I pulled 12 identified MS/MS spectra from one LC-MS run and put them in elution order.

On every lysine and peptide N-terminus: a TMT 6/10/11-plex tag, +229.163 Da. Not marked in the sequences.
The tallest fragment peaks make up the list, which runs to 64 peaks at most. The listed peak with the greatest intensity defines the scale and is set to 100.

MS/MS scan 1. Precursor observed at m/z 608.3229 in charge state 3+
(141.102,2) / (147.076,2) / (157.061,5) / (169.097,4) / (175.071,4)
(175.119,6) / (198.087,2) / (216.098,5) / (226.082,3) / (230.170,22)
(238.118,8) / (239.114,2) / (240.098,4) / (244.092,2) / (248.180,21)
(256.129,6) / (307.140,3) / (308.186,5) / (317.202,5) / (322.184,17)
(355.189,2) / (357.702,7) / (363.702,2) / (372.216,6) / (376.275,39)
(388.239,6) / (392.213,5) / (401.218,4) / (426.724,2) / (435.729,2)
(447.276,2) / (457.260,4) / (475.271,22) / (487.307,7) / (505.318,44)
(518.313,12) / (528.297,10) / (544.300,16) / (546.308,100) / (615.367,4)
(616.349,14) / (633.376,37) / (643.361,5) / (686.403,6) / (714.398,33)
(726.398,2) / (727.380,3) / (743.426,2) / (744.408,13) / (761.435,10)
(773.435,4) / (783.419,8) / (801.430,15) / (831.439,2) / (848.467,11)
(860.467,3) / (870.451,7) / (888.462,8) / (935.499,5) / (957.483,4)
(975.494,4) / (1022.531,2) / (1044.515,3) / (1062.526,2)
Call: SASAPASSSSQQEK
Match probability: 0.99
Peak assignments: 141.102 = internal AP-CO; 147.076 = internal SS-CO; 157.061 = internal SS-H2O; 169.097 = internal AP; 175.071 = internal SS; 198.087 = internal SQ-H2O; 216.098 = internal SQ; 230.170 = whole tag; 238.118 = internal SAP-H2O; 256.129 = internal SAP; 308.186 = y3-H2O++; 317.202 = b1; 372.216 = y4-H2O++; 376.275 = y1; 388.239 = b2; 447.276 = a3; 457.260 = b3-H2O; 475.271 = b3; 487.307 = y2-H2O; 505.318 = y2; 518.313 = a4; 528.297 = b4-H2O; 546.308 = b4; 615.367 = y3-H2O; 616.349 = y3-NH3; 633.376 = y3; 643.361 = b5; 686.403 = a6; 714.398 = b6; 743.426 = y4-H2O; 744.408 = y4-NH3; 761.435 = y4; 773.435 = a7; 783.419 = b7-H2O; 801.430 = b7; 831.439 = y5-NH3; 848.467 = y5; 860.467 = a8; 870.451 = b8-H2O; 888.462 = b8; 935.499 = y6; 957.483 = b9-H2O; 975.494 = b9; 1022.531 = y7; 1044.515 = b10-H2O; 1062.526 = b10

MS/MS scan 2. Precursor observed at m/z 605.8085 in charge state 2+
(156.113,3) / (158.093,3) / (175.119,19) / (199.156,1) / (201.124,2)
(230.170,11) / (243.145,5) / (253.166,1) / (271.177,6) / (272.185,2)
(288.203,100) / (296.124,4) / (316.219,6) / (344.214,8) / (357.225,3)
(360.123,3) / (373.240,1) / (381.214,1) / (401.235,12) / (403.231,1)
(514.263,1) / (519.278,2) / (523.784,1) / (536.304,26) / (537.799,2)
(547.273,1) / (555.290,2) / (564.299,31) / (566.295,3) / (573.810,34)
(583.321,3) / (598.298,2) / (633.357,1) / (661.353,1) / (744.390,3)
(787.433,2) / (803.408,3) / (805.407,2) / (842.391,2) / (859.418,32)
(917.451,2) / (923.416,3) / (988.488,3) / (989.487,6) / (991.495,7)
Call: NGYPM(ox)DIR
Match probability: 0.99
Peak assignments: 158.093 = y1-NH3; 175.119 = y1; 230.170 = whole tag; 271.177 = y2-NH3; 288.203 = y2; 316.219 = a1; 344.214 = b1; 360.123 = internal PM(ox)D; 373.240 = a2; 401.235 = b2; 403.231 = y3; 536.304 = a3; 547.273 = b3-NH3; 564.299 = b3; 573.810 = precursor-CH4SO++; 583.321 = y5-CH4SO; 633.357 = a4; 661.353 = b4; 744.390 = b5-CH4SO; 803.408 = y7-CH4SO; 859.418 = b6-CH4SO; 923.416 = b6

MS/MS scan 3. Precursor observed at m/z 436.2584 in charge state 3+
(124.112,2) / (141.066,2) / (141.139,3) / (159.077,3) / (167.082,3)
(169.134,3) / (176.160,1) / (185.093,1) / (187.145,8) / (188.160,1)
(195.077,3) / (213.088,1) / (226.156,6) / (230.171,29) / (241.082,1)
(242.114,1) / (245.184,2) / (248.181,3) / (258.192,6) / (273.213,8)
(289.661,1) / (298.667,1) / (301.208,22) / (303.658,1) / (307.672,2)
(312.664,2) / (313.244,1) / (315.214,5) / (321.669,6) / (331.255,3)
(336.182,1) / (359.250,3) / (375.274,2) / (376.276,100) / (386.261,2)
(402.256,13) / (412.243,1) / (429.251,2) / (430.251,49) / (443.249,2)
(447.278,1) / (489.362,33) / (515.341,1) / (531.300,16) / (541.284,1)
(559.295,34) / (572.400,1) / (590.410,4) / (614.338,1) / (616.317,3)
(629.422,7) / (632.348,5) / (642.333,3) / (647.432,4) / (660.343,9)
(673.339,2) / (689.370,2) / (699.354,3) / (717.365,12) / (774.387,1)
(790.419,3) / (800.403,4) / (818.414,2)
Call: AEETGTLK
Match probability: 0.99
Peak assignments: 141.066 = internal TG-H2O; 159.077 = internal TG; 230.171 = whole tag; 245.184 = y2++; 273.213 = a1; 301.208 = b1; 315.214 = y4-H2O++; 359.250 = y1-NH3; 376.276 = y1; 402.256 = a2; 412.243 = b2-H2O; 430.251 = b2; 489.362 = y2; 531.300 = a3; 541.284 = b3-H2O; 559.295 = b3; 572.400 = y3-H2O; 590.410 = y3; 629.422 = y4-H2O; 632.348 = a4; 642.333 = b4-H2O; 647.432 = y4; 660.343 = b4; 689.370 = a5; 699.354 = b5-H2O; 717.365 = b5; 790.419 = a6; 800.403 = b6-H2O; 818.414 = b6

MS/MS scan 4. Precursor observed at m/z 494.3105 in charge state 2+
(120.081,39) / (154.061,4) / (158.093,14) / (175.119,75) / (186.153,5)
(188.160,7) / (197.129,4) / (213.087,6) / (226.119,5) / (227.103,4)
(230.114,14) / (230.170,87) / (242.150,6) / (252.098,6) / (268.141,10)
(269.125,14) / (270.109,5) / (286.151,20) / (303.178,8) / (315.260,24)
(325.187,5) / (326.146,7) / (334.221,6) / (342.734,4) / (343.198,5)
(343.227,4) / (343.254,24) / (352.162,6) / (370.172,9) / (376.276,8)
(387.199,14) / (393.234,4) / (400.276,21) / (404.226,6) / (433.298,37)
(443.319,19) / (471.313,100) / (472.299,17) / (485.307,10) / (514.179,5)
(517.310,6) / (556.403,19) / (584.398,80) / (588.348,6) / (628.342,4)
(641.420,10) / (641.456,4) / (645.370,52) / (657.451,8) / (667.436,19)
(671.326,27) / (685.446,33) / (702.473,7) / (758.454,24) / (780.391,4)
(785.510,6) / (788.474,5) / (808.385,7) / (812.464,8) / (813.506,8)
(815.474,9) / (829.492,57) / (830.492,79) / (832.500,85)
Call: LGALTQR
Match probability: 0.99
Peak assignments: 158.093 = y1-NH3; 175.119 = y1; 230.114 = internal TQ; 230.170 = whole tag; 242.150 = internal GAL; 286.151 = y2-NH3; 303.178 = y2; 315.260 = a1; 325.187 = internal LTQ-H2O; 343.198 = internal LTQ; 343.254 = b1; 387.199 = y3-NH3; 400.276 = b2; 404.226 = y3; 443.319 = a3; 471.313 = b3; 485.307 = precursor-H2O++; 517.310 = y4; 556.403 = a4; 584.398 = b4; 588.348 = y5; 628.342 = y6-NH3; 645.370 = y6; 657.451 = a5; 667.436 = b5-H2O; 685.446 = b5; 785.510 = a6; 813.506 = b6

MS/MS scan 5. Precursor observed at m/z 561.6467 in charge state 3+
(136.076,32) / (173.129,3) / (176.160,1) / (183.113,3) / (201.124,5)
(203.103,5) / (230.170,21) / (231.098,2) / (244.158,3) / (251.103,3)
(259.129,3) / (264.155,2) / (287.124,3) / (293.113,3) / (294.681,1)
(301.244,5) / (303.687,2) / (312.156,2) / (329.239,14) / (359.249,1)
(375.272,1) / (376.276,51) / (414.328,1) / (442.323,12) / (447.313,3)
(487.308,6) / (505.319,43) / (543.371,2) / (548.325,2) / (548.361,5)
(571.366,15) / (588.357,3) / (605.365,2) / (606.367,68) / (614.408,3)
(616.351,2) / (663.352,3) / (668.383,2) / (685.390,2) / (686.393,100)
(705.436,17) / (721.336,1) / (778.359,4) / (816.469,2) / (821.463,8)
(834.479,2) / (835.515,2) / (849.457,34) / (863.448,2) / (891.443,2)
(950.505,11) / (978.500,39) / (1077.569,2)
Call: VLEDYEVTEK
Match probability: 0.99
Peak assignments: 136.076 = Y immonium; 173.129 = internal VT-CO; 183.113 = internal VT-H2O; 201.124 = internal VT; 203.103 = internal TE-CO; 230.170 = whole tag; 231.098 = internal TE; 244.158 = y2-H2O++; 293.113 = internal YE; 294.681 = y3-H2O++; 301.244 = a1; 303.687 = y3++; 329.239 = b1; 359.249 = y1-NH3; 376.276 = y1; 414.328 = a2; 442.323 = b2; 487.308 = y2-H2O; 505.319 = y2; 543.371 = a3; 571.366 = b3; 588.357 = y3-H2O; 606.367 = y3; 668.383 = b4-H2O; 686.393 = b4; 705.436 = y4; 816.469 = y5-H2O; 821.463 = a5; 834.479 = y5; 849.457 = b5; 950.505 = a6; 978.500 = b6; 1077.569 = b7

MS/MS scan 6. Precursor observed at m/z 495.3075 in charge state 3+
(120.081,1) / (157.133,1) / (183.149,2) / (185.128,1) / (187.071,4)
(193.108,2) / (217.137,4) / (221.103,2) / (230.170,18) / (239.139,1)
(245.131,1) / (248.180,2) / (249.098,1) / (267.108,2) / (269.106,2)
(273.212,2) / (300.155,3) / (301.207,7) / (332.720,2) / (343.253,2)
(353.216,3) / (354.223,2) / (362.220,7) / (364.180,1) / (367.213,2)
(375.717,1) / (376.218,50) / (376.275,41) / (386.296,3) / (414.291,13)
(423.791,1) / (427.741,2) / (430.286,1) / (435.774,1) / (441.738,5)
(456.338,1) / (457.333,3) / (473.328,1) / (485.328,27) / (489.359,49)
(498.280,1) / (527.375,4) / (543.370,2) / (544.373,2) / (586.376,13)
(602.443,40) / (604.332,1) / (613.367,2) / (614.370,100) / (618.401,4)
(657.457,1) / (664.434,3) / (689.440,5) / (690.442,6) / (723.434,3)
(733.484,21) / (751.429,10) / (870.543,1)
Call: ALAEHMLLK
Match probability: 0.99
Peak assignments: 157.133 = internal LA-CO; 185.128 = internal LA; 217.137 = internal ML-CO; 230.170 = whole tag; 245.131 = internal ML; 249.098 = internal EH-H2O; 267.108 = internal EH; 269.106 = internal HM; 273.212 = a1; 301.207 = b1; 367.213 = b5-H2O++; 376.218 = b5++; 376.275 = y1; 386.296 = a2; 414.291 = b2; 435.774 = y5++; 441.738 = b6++; 457.333 = a3; 485.328 = b3; 489.359 = y2; 498.280 = b7++; 586.376 = a4; 602.443 = y3; 614.370 = b4; 723.434 = a5; 733.484 = y4; 751.429 = b5; 870.543 = y5

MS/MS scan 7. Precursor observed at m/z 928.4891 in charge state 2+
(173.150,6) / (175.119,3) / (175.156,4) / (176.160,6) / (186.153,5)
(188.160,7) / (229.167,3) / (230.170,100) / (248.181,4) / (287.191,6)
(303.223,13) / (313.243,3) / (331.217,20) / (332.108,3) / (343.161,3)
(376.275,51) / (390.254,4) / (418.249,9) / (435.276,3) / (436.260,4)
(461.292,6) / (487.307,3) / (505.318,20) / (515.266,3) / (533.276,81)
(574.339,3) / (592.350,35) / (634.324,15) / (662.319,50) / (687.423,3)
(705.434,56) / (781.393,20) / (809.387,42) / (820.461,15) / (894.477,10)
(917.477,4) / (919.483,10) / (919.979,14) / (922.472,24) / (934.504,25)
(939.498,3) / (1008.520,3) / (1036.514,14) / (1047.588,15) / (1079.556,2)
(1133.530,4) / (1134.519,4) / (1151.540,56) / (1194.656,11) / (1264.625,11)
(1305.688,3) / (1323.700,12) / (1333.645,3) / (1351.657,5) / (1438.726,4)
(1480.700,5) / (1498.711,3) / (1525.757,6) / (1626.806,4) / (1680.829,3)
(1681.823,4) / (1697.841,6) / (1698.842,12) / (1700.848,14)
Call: TSDEFLNDLSEK
Match probability: 0.99
Peak assignments: 230.170 = whole tag; 303.223 = a1; 331.217 = b1; 332.108 = internal SDE; 343.161 = internal LND; 376.275 = y1; 390.254 = a2; 418.249 = b2; 487.307 = y2-H2O; 505.318 = y2; 515.266 = b3-H2O; 533.276 = b3; 574.339 = y3-H2O; 592.350 = y3; 634.324 = a4; 662.319 = b4; 687.423 = y4-H2O; 705.434 = y4; 781.393 = a5; 809.387 = b5; 820.461 = y5; 894.477 = a6; 917.477 = y6-NH3; 919.483 = precursor-H2O++; 919.979 = precursor-NH3++; 922.472 = b6; 934.504 = y6; 1008.520 = a7; 1036.514 = b7; 1047.588 = y7; 1133.530 = b8-H2O; 1134.519 = b8-NH3; 1151.540 = b8; 1194.656 = y8; 1264.625 = b9; 1305.688 = y9-H2O; 1323.700 = y9; 1333.645 = b10-H2O; 1351.657 = b10; 1438.726 = y10; 1480.700 = b11; 1525.757 = y11

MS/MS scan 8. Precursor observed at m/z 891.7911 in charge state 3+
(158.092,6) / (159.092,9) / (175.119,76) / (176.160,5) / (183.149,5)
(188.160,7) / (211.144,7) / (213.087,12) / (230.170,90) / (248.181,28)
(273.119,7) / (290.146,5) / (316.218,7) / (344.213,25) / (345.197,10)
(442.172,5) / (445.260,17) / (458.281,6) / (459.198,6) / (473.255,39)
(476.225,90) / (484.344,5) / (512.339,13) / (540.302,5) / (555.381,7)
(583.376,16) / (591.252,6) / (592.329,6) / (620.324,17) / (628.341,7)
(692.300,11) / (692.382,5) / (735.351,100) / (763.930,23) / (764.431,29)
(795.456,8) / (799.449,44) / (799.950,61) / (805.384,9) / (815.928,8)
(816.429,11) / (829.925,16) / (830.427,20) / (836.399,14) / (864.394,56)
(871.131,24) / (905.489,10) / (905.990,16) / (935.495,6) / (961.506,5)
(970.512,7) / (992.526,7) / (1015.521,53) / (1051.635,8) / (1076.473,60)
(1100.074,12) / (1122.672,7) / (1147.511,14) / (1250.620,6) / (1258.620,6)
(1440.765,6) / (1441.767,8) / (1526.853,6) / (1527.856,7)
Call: NEFDEPDAPGKPIITDWDR
Match probability: 0.99
Peak assignments: 158.092 = y1-NH3; 159.092 = W immonium; 175.119 = y1; 183.149 = internal PI-CO; 211.144 = internal PI; 213.087 = internal PD; 230.170 = whole tag; 273.119 = y2-NH3; 290.146 = y2; 316.218 = a1; 344.213 = b1; 445.260 = a2; 459.198 = y3-NH3; 473.255 = b2; 476.225 = y3; 512.339 = internal PGK; 540.302 = internal PIITD; 583.376 = internal APGK; 591.252 = y4; 592.329 = a3; 620.324 = b3; 692.300 = y5; 735.351 = b4; 763.930 = y11++; 764.431 = y11++ isotope; 795.456 = internal PDAPGK; 799.449 = y12++; 799.950 = y12++ isotope; 805.384 = y6; 829.925 = b11++; 830.427 = b11++ isotope; 836.399 = a5; 864.394 = b5; 905.489 = y14++; 905.990 = y14++ isotope; 1015.521 = y8; 1076.473 = b7; 1147.511 = b8; 1526.853 = y11; 1527.856 = y11 isotope

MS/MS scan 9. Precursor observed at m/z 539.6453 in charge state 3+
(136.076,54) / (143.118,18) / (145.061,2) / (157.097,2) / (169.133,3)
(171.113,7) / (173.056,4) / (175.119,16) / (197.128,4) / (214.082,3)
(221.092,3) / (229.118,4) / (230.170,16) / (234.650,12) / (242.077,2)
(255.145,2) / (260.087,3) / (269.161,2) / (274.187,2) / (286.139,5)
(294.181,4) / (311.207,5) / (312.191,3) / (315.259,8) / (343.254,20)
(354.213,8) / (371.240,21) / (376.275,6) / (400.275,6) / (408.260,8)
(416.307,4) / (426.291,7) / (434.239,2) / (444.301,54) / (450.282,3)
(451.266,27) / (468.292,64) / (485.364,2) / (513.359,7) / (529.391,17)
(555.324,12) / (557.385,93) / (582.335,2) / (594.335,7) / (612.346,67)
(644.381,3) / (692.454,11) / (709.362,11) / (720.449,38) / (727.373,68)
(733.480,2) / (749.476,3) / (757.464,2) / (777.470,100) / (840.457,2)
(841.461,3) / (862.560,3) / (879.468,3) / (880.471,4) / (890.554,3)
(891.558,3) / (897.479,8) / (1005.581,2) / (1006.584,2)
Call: LTLYGIDGSPPVR
Match probability: 0.99
Peak assignments: 136.076 = Y immonium; 143.118 = internal GI-CO; 145.061 = internal GS; 169.133 = internal PV-CO; 171.113 = internal GI; 173.056 = internal DG; 175.119 = y1; 197.128 = internal PV; 221.092 = internal YG; 229.118 = internal ID; 230.170 = whole tag; 234.650 = y4++; 242.077 = internal DGS-H2O; 260.087 = internal DGS; 269.161 = y5-H2O++; 274.187 = y2; 286.139 = internal GID; 294.181 = internal PPV; 315.259 = a1; 343.254 = b1; 354.213 = y3-NH3; 371.240 = y3; 416.307 = a2; 426.291 = b2-H2O; 444.301 = b2; 450.282 = y4-H2O; 451.266 = y4-NH3; 468.292 = y4; 529.391 = a3; 555.324 = y5; 557.385 = b3; 594.335 = y6-H2O; 612.346 = y6; 692.454 = a4; 709.362 = y7-H2O; 720.449 = b4; 727.373 = y7; 749.476 = a5; 777.470 = b5; 840.457 = y8; 841.461 = y8 isotope; 862.560 = a6; 879.468 = y9-H2O; 880.471 = y9-H2O isotope; 890.554 = b6; 891.558 = b6 isotope; 897.479 = y9; 1005.581 = b7; 1006.584 = b7 isotope

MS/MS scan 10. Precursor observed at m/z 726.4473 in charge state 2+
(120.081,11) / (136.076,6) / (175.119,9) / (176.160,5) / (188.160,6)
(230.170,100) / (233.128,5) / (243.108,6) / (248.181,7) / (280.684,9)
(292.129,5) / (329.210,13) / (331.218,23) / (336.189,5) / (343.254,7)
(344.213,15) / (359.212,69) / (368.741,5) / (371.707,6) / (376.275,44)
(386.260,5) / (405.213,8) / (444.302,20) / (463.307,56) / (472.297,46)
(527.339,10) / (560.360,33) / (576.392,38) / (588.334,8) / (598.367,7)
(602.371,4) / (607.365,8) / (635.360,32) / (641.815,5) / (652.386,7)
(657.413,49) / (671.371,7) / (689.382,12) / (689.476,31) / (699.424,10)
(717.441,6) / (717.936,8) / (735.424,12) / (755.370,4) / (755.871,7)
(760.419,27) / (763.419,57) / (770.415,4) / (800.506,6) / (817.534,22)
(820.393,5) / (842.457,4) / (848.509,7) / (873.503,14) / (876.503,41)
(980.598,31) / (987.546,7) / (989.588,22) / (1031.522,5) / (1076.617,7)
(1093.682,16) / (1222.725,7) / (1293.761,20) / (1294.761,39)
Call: EIYQLLSK
Match probability: 0.99
Peak assignments: 136.076 = Y immonium; 230.170 = whole tag; 292.129 = internal YQ; 331.218 = a1; 359.212 = b1; 376.275 = y1; 405.213 = internal IYQ; 444.302 = a2; 463.307 = y2; 472.297 = b2; 576.392 = y3; 607.365 = a3; 635.360 = b3; 689.476 = y4; 717.441 = precursor-H2O++; 717.936 = precursor-NH3++; 735.424 = a4; 763.419 = b4; 800.506 = y5-NH3; 817.534 = y5; 848.509 = a5; 876.503 = b5; 980.598 = y6; 989.588 = b6; 1076.617 = b7; 1093.682 = y7

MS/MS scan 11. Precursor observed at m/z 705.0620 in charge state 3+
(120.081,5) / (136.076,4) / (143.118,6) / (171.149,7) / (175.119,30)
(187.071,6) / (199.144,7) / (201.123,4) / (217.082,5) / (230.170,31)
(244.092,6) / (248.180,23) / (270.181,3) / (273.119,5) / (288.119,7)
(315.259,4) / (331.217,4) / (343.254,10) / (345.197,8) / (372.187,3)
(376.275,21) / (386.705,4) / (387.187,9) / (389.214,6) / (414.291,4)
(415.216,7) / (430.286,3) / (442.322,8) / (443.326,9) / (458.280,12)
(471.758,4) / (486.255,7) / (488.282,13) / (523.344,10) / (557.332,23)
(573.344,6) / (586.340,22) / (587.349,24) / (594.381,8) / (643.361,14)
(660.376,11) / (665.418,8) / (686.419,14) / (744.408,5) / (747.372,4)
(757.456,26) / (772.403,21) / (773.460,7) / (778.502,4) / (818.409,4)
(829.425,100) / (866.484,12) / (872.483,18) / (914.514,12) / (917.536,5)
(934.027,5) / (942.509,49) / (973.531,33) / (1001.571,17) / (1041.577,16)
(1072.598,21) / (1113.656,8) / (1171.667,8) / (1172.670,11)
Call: DLQGEGIVVTDAVVVVDR
Match probability: 0.99
Peak assignments: 171.149 = internal VV-CO; 175.119 = y1; 187.071 = internal GE; 199.144 = internal VV; 201.123 = internal VT; 217.082 = internal TD; 230.170 = whole tag; 244.092 = internal GEG; 270.181 = internal GIV; 273.119 = y2-NH3; 288.119 = internal TDA; 345.197 = b1; 372.187 = y3-NH3; 387.187 = internal VTDA; 389.214 = y3; 415.216 = internal VVTD; 430.286 = a2; 458.280 = b2; 488.282 = y4; 586.340 = b3; 587.349 = y5; 643.361 = b4; 686.419 = y6; 744.408 = a5; 757.456 = y7; 772.403 = b5; 829.425 = b6; 872.483 = y8; 914.514 = a7; 942.509 = b7; 973.531 = y9; 1041.577 = b8; 1072.598 = y10; 1171.667 = y11; 1172.670 = y11 isotope

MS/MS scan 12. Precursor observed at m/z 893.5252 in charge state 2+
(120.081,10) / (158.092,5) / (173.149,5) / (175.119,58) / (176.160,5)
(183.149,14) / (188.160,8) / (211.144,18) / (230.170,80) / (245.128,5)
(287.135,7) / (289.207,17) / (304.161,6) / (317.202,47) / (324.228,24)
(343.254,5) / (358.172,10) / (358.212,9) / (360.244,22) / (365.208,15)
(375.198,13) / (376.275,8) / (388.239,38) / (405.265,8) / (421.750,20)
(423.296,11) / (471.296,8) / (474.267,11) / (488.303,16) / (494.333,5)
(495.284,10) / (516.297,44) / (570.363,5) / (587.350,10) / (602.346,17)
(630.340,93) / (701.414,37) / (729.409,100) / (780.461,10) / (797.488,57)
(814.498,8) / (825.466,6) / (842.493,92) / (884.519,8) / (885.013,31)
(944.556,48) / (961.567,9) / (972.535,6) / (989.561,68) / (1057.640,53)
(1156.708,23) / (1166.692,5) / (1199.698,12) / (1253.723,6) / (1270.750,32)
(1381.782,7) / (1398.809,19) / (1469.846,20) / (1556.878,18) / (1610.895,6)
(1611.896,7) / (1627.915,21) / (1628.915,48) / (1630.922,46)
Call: SAQNVIFPILVAER
Match probability: 0.99
Peak assignments: 120.081 = F immonium; 158.092 = y1-NH3; 175.119 = y1; 183.149 = internal PI-CO; 211.144 = internal PI; 230.170 = whole tag; 245.128 = internal FP; 287.135 = y2-NH3; 289.207 = a1; 304.161 = y2; 317.202 = b1; 324.228 = internal PIL; 358.172 = y3-NH3; 358.212 = internal IFP; 360.244 = a2; 375.198 = y3; 388.239 = b2; 423.296 = internal PILV; 471.296 = internal IFPI; 474.267 = y4; 488.303 = a3; 494.333 = internal PILVA; 516.297 = b3; 587.350 = y5; 602.346 = a4; 630.340 = b4; 701.414 = a5; 729.409 = b5; 780.461 = y7-NH3; 797.488 = y7; 814.498 = a6; 825.466 = b6-NH3; 842.493 = b6; 884.519 = precursor-H2O++; 885.013 = precursor-NH3++; 944.556 = y8; 961.567 = a7; 972.535 = b7-NH3; 989.561 = b7; 1057.640 = y9; 1156.708 = y10; 1199.698 = b9; 1253.723 = y11-NH3; 1270.750 = y11; 1381.782 = y12-NH3; 1398.809 = y12; 1469.846 = y13

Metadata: Source organism: Drosophila melanogaster. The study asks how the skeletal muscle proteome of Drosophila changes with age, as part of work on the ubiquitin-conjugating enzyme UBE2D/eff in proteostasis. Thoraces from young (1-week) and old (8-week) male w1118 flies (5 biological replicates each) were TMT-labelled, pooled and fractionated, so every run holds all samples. Experimental condition: run type: fraction series; strain: w1118; material: thorax (skeletal muscle), male; mixed conditions: age 1 week and 8 weeks; fraction: 6. For digestion, trypsin was used. Peptides were fragmented with HCD and the spectra were recorded on Orbitrap Fusion.